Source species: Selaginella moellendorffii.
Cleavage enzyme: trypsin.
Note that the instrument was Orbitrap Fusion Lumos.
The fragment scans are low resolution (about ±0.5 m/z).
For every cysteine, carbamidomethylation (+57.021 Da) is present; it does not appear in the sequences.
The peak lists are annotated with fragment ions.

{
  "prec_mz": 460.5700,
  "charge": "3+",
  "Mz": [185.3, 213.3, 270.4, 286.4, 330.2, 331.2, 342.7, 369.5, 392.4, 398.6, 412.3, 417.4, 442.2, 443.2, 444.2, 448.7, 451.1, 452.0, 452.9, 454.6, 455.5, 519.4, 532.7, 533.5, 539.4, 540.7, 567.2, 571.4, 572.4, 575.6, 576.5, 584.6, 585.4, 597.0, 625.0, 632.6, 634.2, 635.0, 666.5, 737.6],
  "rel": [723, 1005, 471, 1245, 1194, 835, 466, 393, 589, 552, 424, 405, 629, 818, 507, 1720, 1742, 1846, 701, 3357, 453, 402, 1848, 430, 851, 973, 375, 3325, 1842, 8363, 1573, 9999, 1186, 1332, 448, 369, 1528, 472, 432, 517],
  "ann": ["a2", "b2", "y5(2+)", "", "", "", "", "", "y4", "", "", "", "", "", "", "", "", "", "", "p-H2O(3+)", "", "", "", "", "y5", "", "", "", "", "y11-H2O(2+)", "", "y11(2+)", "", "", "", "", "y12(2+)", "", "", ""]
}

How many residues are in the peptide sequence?
13 residues.

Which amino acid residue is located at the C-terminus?
It is lysine (K).

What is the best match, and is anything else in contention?
LVFHDAGTFSASK
Chance of being right: 0.90

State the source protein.
L-ascorbate peroxidase (SELMODRAFT_74674, D8QQI5), residues 20 to 32; it is shared, with other genes numbering 1.